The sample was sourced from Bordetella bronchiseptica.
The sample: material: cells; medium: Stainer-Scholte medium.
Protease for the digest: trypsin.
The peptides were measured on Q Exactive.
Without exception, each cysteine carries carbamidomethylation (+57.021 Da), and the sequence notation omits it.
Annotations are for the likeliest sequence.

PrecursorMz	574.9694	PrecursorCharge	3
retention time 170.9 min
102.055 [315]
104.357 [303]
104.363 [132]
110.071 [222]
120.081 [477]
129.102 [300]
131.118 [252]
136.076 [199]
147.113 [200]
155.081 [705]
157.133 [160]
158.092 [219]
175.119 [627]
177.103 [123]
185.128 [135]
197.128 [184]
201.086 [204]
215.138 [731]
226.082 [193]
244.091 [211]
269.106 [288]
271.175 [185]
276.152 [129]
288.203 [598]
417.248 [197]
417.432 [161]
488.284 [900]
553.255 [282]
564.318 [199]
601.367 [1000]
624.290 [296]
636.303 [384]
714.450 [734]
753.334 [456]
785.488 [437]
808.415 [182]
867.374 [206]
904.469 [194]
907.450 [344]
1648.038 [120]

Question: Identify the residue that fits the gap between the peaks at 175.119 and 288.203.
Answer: The two peaks differ by 113.084; this matches leucine or isoleucine (L/I), residue mass 113.084.

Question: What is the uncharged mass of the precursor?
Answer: First m/z − 1.00728, then × 3: 1721.886 Da.

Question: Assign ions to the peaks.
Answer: 601.367 (y_5), 488.284 (y_4), 714.450 (y_6), 175.119 (y_1), 288.203 (y_2), 753.334 (b_7), 785.488 (y_7), 102.055 (immonium E), 624.290 (b_6), 269.106 (b_2), 553.255 (b_5), 110.071 (immonium H), 158.092 (y_1-NH3), 244.091 (internal-EN), 867.374 (b_8), 201.086 (internal-AE), 417.248 (y_3), 226.082 (internal-EN-H2O), 271.175 (y_2-NH3), 157.133 (internal-LA-CO), 185.128 (internal-LA)

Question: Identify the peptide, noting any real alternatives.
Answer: MHGNLAENAALLAELR (confidence 99%)

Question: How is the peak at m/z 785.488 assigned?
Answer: Peak at m/z 785.488, assigned y_7: the last 7 residues (ALLAELR), charge 1+.

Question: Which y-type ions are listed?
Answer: y1, y2, y3, y4, y5, y6 and y7.

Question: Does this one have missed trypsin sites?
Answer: None.